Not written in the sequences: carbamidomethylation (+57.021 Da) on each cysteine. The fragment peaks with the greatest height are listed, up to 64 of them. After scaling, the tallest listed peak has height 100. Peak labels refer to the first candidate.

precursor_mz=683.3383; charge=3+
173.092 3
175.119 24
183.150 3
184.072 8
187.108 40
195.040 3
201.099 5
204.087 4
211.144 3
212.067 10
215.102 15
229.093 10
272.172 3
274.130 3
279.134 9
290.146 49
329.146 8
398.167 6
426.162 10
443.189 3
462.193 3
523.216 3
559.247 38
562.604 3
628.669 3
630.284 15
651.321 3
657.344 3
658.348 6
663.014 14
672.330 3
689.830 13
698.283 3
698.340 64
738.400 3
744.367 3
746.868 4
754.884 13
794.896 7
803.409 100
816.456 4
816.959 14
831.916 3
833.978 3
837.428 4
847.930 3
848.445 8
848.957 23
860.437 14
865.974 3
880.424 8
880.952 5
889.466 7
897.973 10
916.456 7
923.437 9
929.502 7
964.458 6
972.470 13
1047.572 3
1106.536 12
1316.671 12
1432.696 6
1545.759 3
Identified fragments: y1 at 175.119; y2 at 290.146; y4 at 462.193; y5 at 559.247; y6 at 630.284; y14 2+ at 698.340; y15 2+ at 754.884; y16 2+ at 803.409; y17 2+ at 860.437; b2 at 215.102; b3 at 329.146; b4 at 443.189; y14-NH3 2+ at 689.830; y16-NH3 2+ at 794.896; b4-NH3 at 426.162; b5-NH3 at 523.216; a2 at 187.108; int(PL-CO) at 183.150; int(NN-CO) at 201.099; int(PL) at 211.144; int(NN) at 229.093
Match: DVNNPLPNRGGNGLAPGDDR
Probability: 0.99
Modifications: none; Formula: C83H134N30O31; Calculated monoisotopic mass: 2046.9831 Da; Error: +4.9 ppm; Intensity explained: 62%; Backbone bonds with an ion: 10 of 19; Protein match: N-acetylgalactosaminyltransferase 7 (Galnt7, Q80VA0); Residues whose order the peaks leave open: D1-V2, P7-L14, G17-D18

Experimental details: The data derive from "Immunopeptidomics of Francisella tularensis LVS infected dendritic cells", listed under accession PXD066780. Digestion enzyme: none used. Spectra were acquired on Q Exactive.